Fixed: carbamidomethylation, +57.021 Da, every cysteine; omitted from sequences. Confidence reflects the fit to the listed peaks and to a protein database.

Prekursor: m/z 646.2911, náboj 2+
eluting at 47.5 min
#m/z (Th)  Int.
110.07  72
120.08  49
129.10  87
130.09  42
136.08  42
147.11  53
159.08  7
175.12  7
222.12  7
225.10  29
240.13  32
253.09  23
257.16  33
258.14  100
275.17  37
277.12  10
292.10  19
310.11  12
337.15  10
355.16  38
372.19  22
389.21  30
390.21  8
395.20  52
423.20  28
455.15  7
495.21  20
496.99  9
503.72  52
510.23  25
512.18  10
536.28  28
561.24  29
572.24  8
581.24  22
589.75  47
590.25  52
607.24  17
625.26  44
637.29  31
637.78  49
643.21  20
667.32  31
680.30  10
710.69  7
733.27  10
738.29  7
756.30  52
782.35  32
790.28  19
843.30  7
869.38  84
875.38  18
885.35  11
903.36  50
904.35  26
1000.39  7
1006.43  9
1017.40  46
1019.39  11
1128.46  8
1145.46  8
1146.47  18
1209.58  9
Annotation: y1 +K (147.11), y2 +Q (275.17), y3 +N (389.21), y4 +F (536.28), y5 +M (667.32), y6 +D (782.35), y7 +S (869.38), y8 +H (1006.43), y8²⁺ (503.72), y9²⁺ +D (561.24), y10²⁺ +G (589.75), b4 (423.20), b5 +S (510.23), b6 +D (625.26), b7 +M (756.30), b8 +F (903.36), b9 +N (1017.40), b10 +Q (1145.46), y1-H2O (129.10), y1-NH3 (130.09), y2-H2O (257.16), y3-NH3 (372.19), y8-NH3²⁺ (495.21), b6-H2O (607.24), b8-H2O (885.35), b9-NH3 (1000.39), a3 (258.14), a4 (395.20), a8 (875.38), precursor-H2O²⁺ (637.29), precursor-NH3²⁺ (637.78), internal-HS (225.10), internal-DH (253.09), internal-GDH (310.11), internal-DHSD (455.15), immonium H (110.07), immonium F (120.08), y10²⁺ 13C (590.25)
First choice: IGDHSDMFNQK
Reliability: 99%
Not ruled out: n/a
Modifications: none
Formula: C54H82N16O19S
Bond coverage: 10 of 10
Measured neutral mass: 1290.568 Da
Order not shown by the fragments: none

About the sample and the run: Material from Homo sapiens was analysed. Tandem mass spectra were obtained by HCD.